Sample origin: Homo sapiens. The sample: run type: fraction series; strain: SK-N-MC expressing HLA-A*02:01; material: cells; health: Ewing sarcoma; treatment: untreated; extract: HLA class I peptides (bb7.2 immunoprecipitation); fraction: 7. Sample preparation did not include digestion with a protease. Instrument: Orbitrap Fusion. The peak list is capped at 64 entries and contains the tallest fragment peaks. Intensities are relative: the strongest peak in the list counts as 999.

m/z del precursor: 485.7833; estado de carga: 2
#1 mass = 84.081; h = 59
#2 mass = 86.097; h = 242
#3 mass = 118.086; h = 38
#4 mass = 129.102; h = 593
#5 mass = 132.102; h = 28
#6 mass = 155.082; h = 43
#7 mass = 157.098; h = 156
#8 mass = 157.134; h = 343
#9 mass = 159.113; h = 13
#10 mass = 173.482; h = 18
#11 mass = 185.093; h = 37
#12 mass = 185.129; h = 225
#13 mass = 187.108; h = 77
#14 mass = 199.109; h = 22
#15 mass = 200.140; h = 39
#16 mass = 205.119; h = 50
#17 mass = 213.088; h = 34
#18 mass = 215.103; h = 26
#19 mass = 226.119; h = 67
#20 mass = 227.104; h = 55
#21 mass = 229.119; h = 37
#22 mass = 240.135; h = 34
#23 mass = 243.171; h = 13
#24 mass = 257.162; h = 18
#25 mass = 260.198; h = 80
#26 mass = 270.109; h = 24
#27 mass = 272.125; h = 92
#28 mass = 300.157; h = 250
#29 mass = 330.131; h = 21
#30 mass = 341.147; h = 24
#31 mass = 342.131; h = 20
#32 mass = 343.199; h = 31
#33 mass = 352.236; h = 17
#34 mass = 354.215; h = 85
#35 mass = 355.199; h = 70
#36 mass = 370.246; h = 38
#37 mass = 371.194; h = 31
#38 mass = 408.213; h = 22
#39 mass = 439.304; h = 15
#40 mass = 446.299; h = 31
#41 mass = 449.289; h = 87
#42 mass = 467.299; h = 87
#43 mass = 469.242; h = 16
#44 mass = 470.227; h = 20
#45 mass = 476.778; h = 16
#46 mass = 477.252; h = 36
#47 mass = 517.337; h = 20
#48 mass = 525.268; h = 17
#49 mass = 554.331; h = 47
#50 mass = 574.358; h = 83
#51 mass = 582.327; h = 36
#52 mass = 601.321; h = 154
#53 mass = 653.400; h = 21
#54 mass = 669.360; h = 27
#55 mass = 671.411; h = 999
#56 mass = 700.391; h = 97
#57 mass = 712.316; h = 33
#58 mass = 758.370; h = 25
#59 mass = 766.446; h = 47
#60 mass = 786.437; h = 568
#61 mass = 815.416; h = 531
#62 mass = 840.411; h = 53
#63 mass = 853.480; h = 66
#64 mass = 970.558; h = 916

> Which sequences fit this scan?
ALDPGAKISV (prob. 99%)

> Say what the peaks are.
84.081,imm(K-NH3)
86.097,imm(L/I)
118.086,y1
155.082,int PG
157.134,a2
185.093,int DP-CO
185.129,b2
187.108,y2-H2O
200.140,int AK
205.119,y2
213.088,int DP
226.119,int PGA
229.119,int LD
257.162,int GAK
270.109,int DPG
300.157,b3
341.147,int DPGA
354.215,int PGAK
370.246,int GAKI
446.299,y4
467.299,int PGAKI
476.778,precursor-H2O 2+
517.337,y5
525.268,b6
554.331,int PGAKIS
574.358,y6
653.400,y7-H2O
671.411,y7
766.446,b8
786.437,y8
853.480,b9
970.558,precursor
Likely also present: GVDVDPEKL, 2+, precursor 486.26. Ions: y1 132.102, b2 157.098, y2 260.198, b3 272.125, b4 371.194, y5 601.321, y6 700.391, b7 712.316, y7 815.416, b8 840.411